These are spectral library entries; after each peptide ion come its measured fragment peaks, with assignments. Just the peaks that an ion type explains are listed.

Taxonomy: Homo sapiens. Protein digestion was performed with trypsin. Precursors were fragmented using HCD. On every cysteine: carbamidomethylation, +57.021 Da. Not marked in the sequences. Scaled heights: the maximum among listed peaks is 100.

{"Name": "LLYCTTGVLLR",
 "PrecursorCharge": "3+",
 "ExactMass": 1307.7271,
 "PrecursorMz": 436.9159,
 "msms": {"129.102": [33.5, "int(GV-CO)"], "133.044": [8.1, "immonium C(cam)"], "136.076": [65.9, "immonium Y"], "157.097": [9.1, "int(GV)"], "157.108": [3.0, "y1-H2O"], "158.092": [8.2, "y1-NH3"], "159.076": [4.8, "int(TG)"], "175.119": [63.7, "y1"], "199.181": [89.0, "a2"], "201.147": [4.5, "y3²⁺"], "227.176": [42.0, "b2"], "249.160": [10.8, "int(LY-CO)"], "258.143": [4.5, "int(TGV)"], "270.180": [9.2, "int(GVL)"], "271.178": [9.1, "y2-NH3"], "277.154": [4.7, "int(LY)"], "288.203": [39.6, "y2"], "296.107": [5.6, "int(YC-CO)"], "324.101": [21.2, "int(YC)"], "384.261": [6.3, "y3-NH3"], "390.237": [7.9, "b3"], "401.287": [85.3, "y3"], "500.358": [20.5, "y4"], "557.378": [100.0, "y5"], "651.317": [10.7, "b5"], "658.425": [22.9, "y6"], "759.470": [10.7, "y7"]}}
ID confidence: 99%